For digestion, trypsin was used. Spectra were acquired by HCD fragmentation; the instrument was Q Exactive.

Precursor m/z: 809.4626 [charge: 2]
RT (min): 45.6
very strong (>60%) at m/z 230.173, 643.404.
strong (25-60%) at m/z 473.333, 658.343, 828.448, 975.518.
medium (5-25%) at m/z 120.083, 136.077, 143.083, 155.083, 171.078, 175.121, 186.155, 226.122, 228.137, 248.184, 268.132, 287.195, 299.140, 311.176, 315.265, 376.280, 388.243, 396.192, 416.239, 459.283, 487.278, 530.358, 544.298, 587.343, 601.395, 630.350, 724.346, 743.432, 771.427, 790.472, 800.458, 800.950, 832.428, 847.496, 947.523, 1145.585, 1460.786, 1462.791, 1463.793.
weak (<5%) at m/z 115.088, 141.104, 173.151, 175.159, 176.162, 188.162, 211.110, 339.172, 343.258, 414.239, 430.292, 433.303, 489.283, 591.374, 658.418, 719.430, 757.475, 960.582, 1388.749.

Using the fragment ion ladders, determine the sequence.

A neutral mass of 1616.911 Da follows from the precursor at m/z 809.4626 with charge 2+.

y series, C-terminal residue first, counted from water plus a proton (19.018):
y1 376.280: +357.262 = K(+229.16)
y2 473.333: +97.053 = P
y3 530.358: +57.025 = G
y4 643.404: +113.046 = P(+15.99)
y5 790.472: +147.068 = F
y6 847.496: +57.024 = G
y7 960.582: +113.086 = L/I
Taking the last y ion from MH+ leaves 657.34 = a gap, not read here

b ions read from the N-terminal end; the starting point is a proton (1.007):
b1 287.195: +286.188 = G with the terminal +229.16
b2 416.239: +129.044 = E
b3 487.278: +71.039 = A
b4 544.298: +57.020 = G
b5 658.343: +114.045 = N
b6 771.427: +113.084 = L/I
b7 828.448: +57.021 = G
b8 975.518: +147.070 = F
b? 1145.585: +170.067 = a gap, not read here
From the last b ion up to MH+ less water: 454.32 = a mass that would fit K(+229.16) + P

Matched to (+229.16)-GEAGNIGFP(+15.99)GPK(+229.16), 1616.893 Da calc. Note that the steps do not separate L from I.

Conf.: 0.90
Marked peaks:
mz,ion
643.404,y4
230.173,tag ion
658.343,b5
828.448,b7
473.333,y2
975.518,b8
947.523,a8
416.239,b2
771.427,b6
171.078,internal P(+15.99)G
847.496,y6
743.432,a6
388.243,a2
790.472,y5
544.298,b4
530.358,y3
487.278,b3
155.083,internal GP
120.083,immonium F
287.195,b1
143.083,internal P(+15.99)G-CO
800.950,prec-NH3²⁺
630.350,a5
459.283,a3
228.137,internal NI
800.458,prec-H2O²⁺
376.280,y1
268.132,internal P(+15.99)GP
1145.585,b10
960.582,y7